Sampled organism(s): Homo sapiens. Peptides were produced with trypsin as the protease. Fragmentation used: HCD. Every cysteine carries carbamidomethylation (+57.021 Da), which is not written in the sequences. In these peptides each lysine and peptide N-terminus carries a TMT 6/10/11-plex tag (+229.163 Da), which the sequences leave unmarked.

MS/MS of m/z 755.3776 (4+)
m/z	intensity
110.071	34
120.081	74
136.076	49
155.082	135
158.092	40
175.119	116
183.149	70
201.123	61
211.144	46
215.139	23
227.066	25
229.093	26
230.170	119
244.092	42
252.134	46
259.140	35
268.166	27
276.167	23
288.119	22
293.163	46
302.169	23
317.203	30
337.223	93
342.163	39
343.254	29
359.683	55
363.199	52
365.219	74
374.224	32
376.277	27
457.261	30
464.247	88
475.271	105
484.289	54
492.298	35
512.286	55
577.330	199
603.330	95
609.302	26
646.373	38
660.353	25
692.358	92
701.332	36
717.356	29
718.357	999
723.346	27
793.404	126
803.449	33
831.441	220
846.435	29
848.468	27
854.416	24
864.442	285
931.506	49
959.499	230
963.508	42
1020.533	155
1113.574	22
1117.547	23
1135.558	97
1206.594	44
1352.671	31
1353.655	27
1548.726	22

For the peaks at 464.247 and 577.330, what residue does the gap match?
The difference is 113.083, which corresponds to leucine or isoleucine (L/I), residue mass 113.084.

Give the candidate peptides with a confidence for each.
SGTQDIQPGPLFNNNADGVATDITSTR
ID confidence: 99%
Other contenders: none close

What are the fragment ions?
{"b5": 718.357, "y8": 864.442, "b7": 959.499, "b6": 831.441, "y5": 577.330, "y10": 1020.533, "int PG": 155.082, "y7": 793.404, "cleaved tag": 230.170, "y1": 175.119, "b3": 475.271, "y11": 1135.558, "b4": 603.330, "y6": 692.358, "y4": 464.247, "immonium F": 120.081, "int PGPL": 365.219, "int PL-CO": 183.149, "int PGPLF": 512.286, "y3": 363.199, "a7": 931.506, "int PL": 211.144, "int PGP": 252.134, "y12": 1206.594, "int QD": 244.092, "y9": 963.508, "y1-NH3": 158.092, "b5-NH3": 701.332, "y2-NH3": 259.140, "a6": 803.449, "b2": 374.224, "b1": 317.203, "b3-H2O": 457.261, "y8-H2O": 846.435, "int GPL": 268.166, "int NN": 229.093, "y2": 276.167, "int ITS": 302.169, "y11-H2O": 1117.547, "int IT": 215.139, "int ATD": 288.119, "y15": 1548.726, "b9": 1113.574}